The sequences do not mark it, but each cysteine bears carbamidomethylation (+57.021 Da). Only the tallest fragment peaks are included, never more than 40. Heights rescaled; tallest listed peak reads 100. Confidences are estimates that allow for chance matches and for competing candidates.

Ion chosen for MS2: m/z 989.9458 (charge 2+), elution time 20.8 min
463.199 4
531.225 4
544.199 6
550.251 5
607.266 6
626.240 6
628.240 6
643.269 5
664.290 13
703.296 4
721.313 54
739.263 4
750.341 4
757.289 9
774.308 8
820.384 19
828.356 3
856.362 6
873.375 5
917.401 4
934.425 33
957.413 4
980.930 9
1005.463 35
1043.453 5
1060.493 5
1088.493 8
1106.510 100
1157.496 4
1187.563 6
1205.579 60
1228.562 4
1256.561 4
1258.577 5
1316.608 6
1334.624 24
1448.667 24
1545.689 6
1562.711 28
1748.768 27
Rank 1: MVGENNEVTANVGGGS(fo)SSNK
Probability correct: 0.30
Runners-up: MVGENNEVTANVGGGSS(fo)SNK [0.30]; MVGENNEVTANVGGGSSS(fo)NK [0.30]
Organism: Arabidopsis thaliana
Measured neutral mass: 1977.877 Da
Explained peaks for the leading candidate: b5 at 531.225, y5 at 550.251, y6 at 607.266, b6-17 at 628.240, y7 at 664.290, y8-18 at 703.296, y8 at 721.313, b7-17 at 757.289, b7 at 774.308, y9 at 820.384, b8 at 873.375, y10-17 at 917.401, y10 at 934.425, y11 at 1005.463, y12-18 at 1088.493, y12 at 1106.510, y13-18 at 1187.563, y13 at 1205.579, b12 at 1258.577, y14-18 at 1316.608, y14 at 1334.624, y15 at 1448.667, y16-17 at 1545.689, y16 at 1562.711, y18 at 1748.768

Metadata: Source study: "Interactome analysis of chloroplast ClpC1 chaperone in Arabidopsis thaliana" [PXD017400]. Species of origin: Arabidopsis thaliana. Conditions of this sample: material: rosette leaf, StrepTactin affinity eluate. The digesting enzyme was trypsin. The instrument in this experiment was Q Exactive.